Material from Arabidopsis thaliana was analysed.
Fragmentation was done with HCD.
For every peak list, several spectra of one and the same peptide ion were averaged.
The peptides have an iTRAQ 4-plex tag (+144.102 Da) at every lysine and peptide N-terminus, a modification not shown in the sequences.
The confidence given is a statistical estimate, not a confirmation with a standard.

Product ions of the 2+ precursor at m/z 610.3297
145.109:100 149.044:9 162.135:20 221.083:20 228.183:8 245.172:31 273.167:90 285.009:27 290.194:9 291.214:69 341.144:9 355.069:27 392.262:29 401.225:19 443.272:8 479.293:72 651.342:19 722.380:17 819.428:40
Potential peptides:
1. QQPAGDSTK, probability 99%
Calculated mass: 1218.6448 Da
Matched intensity: 80%
Source protein: Polyribonucleotide nucleotidyltransferase 1, chloroplastic (PNP1, Q8GZQ3)
Protein positions: 846-854
Organism: Arabidopsis thaliana
Order not shown by the fragments: G5-D6
Fragment matches: 291.214 is y(1), 392.262 is y(2), 479.293 is y(3), 651.342 is y(5), 722.380 is y(6), 819.428 is y(7), 273.167 is b(1), 401.225 is b(2), 245.172 is a(1), 341.144 is internal PAGD, 145.109 is intact tag